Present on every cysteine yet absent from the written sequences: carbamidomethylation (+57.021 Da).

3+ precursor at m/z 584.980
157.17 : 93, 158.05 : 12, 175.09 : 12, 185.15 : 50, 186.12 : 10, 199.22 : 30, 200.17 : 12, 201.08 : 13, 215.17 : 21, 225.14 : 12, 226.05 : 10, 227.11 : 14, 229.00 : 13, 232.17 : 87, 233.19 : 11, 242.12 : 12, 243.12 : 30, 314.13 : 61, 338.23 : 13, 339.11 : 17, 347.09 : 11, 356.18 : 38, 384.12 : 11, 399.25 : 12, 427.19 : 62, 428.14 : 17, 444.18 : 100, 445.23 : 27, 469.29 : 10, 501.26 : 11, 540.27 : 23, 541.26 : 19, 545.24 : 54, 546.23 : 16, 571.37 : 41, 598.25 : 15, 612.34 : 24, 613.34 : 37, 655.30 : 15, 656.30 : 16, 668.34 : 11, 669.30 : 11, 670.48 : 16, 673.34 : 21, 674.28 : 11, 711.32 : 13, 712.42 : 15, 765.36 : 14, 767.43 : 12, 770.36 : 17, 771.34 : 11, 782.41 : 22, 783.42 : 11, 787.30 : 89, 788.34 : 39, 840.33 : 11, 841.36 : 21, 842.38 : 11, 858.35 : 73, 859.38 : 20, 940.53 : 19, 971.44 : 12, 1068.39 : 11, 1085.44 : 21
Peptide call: AIEILQNLANQTPDGR (confidence 99%)
Calculated monoisotopic mass: 1751.9166 Da
Explained intensity: 64%
Cleavages seen: 14 of 15
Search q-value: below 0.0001
Protein match: Aminopeptidase N (Tery_0295, Q119P9)
Taxon: Trichodesmium erythraeum
Precursor neutral mass: 1751.918 Da
Peak labels: [(157.17, "a2+ or y1-H2O+"), (175.09, "y1+"), (185.15, "b2+"), (232.17, "y2+"), (314.13, "b3+"), (347.09, "y3+"), (399.25, "a4+"), (427.19, "b4+"), (428.14, "b4+ isotope"), (444.18, "y4+"), (445.23, "y4+ isotope"), (540.27, "b5+"), (545.24, "y5+"), (546.23, "y5+ isotope"), (656.30, "y6-NH3+"), (668.34, "b6+"), (673.34, "y6+"), (674.28, "y6+ isotope"), (765.36, "b7-NH3+"), (770.36, "y7-NH3+"), (782.41, "b7+"), (783.42, "b7+ isotope"), (787.30, "y7+"), (788.34, "y7+ isotope"), (841.36, "y15++ or y8-NH3+"), (858.35, "y8+"), (859.38, "y8+ isotope"), (971.44, "y9+"), (1085.44, "y10+")]

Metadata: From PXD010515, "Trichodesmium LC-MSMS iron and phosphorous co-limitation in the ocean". Species sampled: Trichodesmium erythraeum IMS101. Trichodesmium erythraeum IMS101 was grown under replete, iron-limited, phosphorus-limited and Fe/P co-limited conditions. Cell lines had been selected under 380 or 750 ppm CO2 for about 7 years. The study compares label-free proteomes across nutrient and CO2 treatments with three biological replicates each. Experimental condition: strain: IMS101. Enzyme: trypsin. Note that the instrument was Orbitrap Fusion. Fragment m/z values are accurate only to about 0.5.